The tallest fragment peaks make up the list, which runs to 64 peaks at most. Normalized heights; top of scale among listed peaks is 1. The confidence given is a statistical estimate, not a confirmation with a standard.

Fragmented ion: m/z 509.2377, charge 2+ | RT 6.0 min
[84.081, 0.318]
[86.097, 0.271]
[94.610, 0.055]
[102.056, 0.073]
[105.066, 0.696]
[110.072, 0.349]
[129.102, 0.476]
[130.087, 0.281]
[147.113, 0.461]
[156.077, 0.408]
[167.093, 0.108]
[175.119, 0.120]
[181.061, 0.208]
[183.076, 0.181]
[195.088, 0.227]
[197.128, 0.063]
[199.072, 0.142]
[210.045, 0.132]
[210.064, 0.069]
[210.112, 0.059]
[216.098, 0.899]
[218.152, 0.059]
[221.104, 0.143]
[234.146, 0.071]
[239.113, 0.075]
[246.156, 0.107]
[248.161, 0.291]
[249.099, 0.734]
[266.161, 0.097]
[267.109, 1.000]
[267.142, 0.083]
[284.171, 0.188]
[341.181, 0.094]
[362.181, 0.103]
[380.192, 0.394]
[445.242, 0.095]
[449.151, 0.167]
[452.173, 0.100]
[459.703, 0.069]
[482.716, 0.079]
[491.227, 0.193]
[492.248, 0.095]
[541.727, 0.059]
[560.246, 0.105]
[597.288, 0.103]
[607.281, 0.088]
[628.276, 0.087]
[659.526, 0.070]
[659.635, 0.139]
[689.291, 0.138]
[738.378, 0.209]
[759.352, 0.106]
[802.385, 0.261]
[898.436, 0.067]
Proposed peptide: SQIEM(+15.99)EHK
P(correct): 99%
Runners-up: none found
Chemical formula: C41H68N12O16S; Mass error: +1.1 ppm; Explained intensity: 39%; Bonds covered: 5 of 7; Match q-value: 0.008; Precursor neutral mass: 1016.461 Da; Order not fixed by the main ion series: S1-Q2, M5-E6
Interpreted peaks: 84.081 immonium K-NH3, 86.097 immonium L/I, 102.056 immonium E, 110.072 immonium H, 129.102 y1-H2O, 130.087 y1-NH3, 147.113 y1, 199.072 b2-NH3, 216.098 b2, 266.161 y2-H2O, 267.142 y2-NH3, 284.171 y2, 560.246 y4, 689.291 y5, 738.378 y6-CH4SO, 802.385 y6

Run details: Organisms in this study: Caenorhabditis elegans and Homo sapiens. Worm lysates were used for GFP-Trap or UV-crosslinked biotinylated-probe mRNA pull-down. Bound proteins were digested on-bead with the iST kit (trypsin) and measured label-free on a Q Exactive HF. Protein digestion was performed with trypsin. Fragmentation by HCD; spectra measured on Q Exactive HF.